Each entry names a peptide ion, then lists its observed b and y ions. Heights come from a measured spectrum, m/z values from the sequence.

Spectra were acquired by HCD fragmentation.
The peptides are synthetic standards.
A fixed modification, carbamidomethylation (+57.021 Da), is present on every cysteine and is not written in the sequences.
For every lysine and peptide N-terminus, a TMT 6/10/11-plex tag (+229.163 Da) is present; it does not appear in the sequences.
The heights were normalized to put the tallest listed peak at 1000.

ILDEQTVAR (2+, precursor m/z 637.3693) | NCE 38
175.119; 1000 y1+ / 246.156; 130 y2+ / 343.254; 670 b1+ / 345.224; 80 y3+ / 446.272; 70 y4+
456.338; 210 b2+ / 571.365; 600 b3+ / 574.331; 200 y5+ / 700.408; 190 b4+ / 703.373; 480 y6+
818.400; 110 y7+ / 828.466; 150 b5+ / 929.514; 160 b6+ / 931.484; 260 y8+ / 1028.583; 50 b7+
1099.620; 80 b8+

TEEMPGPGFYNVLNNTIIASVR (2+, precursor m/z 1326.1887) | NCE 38
175.119; 110 y1+ / 274.187; 20 y2+ / 331.218; 120 b1+ / 361.219; 50 y3+ / 432.257; 160 y4+
460.260; 270 b2+ / 545.341; 80 y5+ / 589.303; 1000 b3+ / 658.425; 40 y6+ / 720.344; 580 b4+
759.472; 50 y7+ / 817.396; 60 b5+ / 873.515; 70 y8+ / 874.418; 120 b6+ / 889.483; 20 y16++
966.521; 80 y18++ / 987.558; 90 y9+ / 1028.492; 30 b8+ / 1100.642; 110 y10+ / 1175.560; 50 b9+
1199.711; 50 y11+ / 1313.754; 60 y12+ / 1338.624; 20 b10+ / 1452.667; 30 b11+ / 1476.817; 50 y13+
1551.735; 10 b12+ / 1623.885; 10 y14+ / 1777.960; 20 y16+ / 1834.981; 20 y17+ / 1932.034; 70 y18+

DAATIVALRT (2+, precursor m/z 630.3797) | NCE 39
120.066; 20 y1+ / 276.167; 120 y2+ / 345.197; 650 b1+ / 389.251; 90 y3+ / 416.234; 280 b2+
460.288; 100 y4+ / 487.271; 290 b3+ / 559.356; 100 y5+ / 570.851; 370 b9++ / 588.319; 850 b4+
672.440; 150 y6+ / 701.403; 1000 b5+ / 773.488; 110 y7+ / 800.472; 530 b6+ / 844.525; 140 y8+
871.509; 510 b7+ / 915.562; 480 y9+ / 984.593; 100 b8+

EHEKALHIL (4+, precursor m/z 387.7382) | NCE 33
132.102; 90 y1+ / 245.186; 80 y2+ / 248.639; 190 b2++ / 313.161; 160 b3++ / 328.196; 600 b4+++
351.875; 1000 b5+++ / 359.213; 320 b1+ / 382.245; 50 y3+ / 389.569; 130 b6+++ / 435.256; 100 b7+++
462.316; 20 y6++ / 491.790; 220 b4++ / 496.272; 190 b2+ / 527.308; 970 b5++ / 583.850; 970 b6++
625.314; 20 b3+ / 652.380; 30 b7++

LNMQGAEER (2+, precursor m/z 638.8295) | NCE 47
175.119; 1000 y1+ / 304.162; 560 y2+ / 343.254; 340 b1+ / 433.204; 40 y3+ / 457.297; 700 b2+
504.241; 30 y4+ / 561.263; 100 y5+ / 588.338; 210 b3+ / 689.321; 30 y6+ / 716.396; 150 b4+
773.418; 200 b5+ / 820.362; 30 y7+ / 844.455; 60 b6+ / 934.405; 70 y8+

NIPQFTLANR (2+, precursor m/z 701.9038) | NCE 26
175.119; 130 y1+ / 289.162; 10 y2+ / 344.213; 310 b1+ / 360.199; 20 y3+ / 457.297; 770 b2+
473.283; 20 y4+ / 473.759; 20 y8++ / 530.301; 10 y9++ / 574.331; 40 y5+ / 682.409; 70 b4+
721.399; 30 y6+ / 829.477; 70 b5+ / 849.458; 20 y7+ / 930.525; 70 b6+ / 946.510; 1000 y8+
1043.609; 80 b7+ / 1059.595; 140 y9+ / 1114.646; 60 b8+ / 1228.689; 110 b9+

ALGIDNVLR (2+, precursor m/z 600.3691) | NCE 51
175.119; 1000 y1+ / 288.203; 160 y2+ / 301.207; 720 b1+ / 387.271; 50 y3+ / 414.291; 370 b2+
471.313; 880 b3+ / 501.314; 370 y4+ / 584.397; 180 b4+ / 616.341; 30 y5+ / 699.424; 690 b5+
786.447; 40 y7+ / 813.467; 190 b6+ / 899.531; 10 y8+

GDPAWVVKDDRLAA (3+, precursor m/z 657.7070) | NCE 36
161.092; 61 y2+ / 430.277; 653 y4+ / 509.298; 41 y7++ / 545.304; 1000 y5+ / 558.832; 82 y8++
570.308; 184 b4+ / 608.367; 82 y9++ / 656.395; 143 b8++ / 660.331; 82 y6+ / 701.406; 41 y10++
713.908; 531 b9++ / 756.388; 184 b5+ / 771.422; 204 b10++ / 855.456; 82 b6+ / 1017.589; 41 y7+
1116.657; 82 y8+ / 1215.726; 41 y9+

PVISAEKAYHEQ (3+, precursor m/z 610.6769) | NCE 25
147.076; 1000 y1+ / 276.119; 511 y2+ / 413.178; 400 y3+ / 502.772; 111 y6++ / 539.375; 44 b3+
567.293; 44 y7++ / 576.241; 67 y4+ / 592.376; 222 b7++ / 627.895; 511 b8++ / 646.328; 44 y9++
647.278; 67 y5+ / 702.870; 22 y10++ / 709.426; 978 b9++ / 777.956; 667 b10++ / 826.487; 44 b6+
842.477; 133 b11++

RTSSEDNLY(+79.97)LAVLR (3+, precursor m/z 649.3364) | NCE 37
175.119; 480 y1+ / 193.639; 40 b1++ / 244.163; 30 b2++ / 287.679; 20 b3++ / 288.203; 190 y2+
331.195; 40 b4++ / 386.271; 20 b1+ / 387.271; 140 y3+ / 395.716; 140 b5++ / 453.230; 1000 b6++
458.309; 310 y4+ / 464.257; 30 y7++ / 510.251; 440 b7++ / 566.793; 300 b8++ / 571.393; 340 y5+
688.308; 300 b9++ / 744.850; 130 b10++ / 780.369; 110 b11++ / 780.869; 80 y13++ / 790.426; 30 b5+
814.422; 210 y6+ / 829.903; 10 b12++ / 886.445; 20 b13++ / 905.453; 60 b6+ / 927.506; 80 y7+
1019.496; 60 b7+ / 1041.549; 100 y8+ / 1132.580; 10 b8+ / 1156.576; 20 y9+

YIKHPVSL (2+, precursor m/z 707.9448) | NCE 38
110.071; 30 immonium H / 219.134; 60 y2+ / 318.202; 20 y3+ / 393.234; 260 b1+ / 415.255; 120 y4+
500.821; 1000 b4++ / 506.318; 140 b2+ / 549.347; 210 b5++ / 552.314; 60 y5+ / 598.881; 400 b6++
642.397; 100 b7++ / 863.576; 190 b3+ / 909.572; 70 y6+ / 1000.634; 140 b4+ / 1022.656; 50 y7+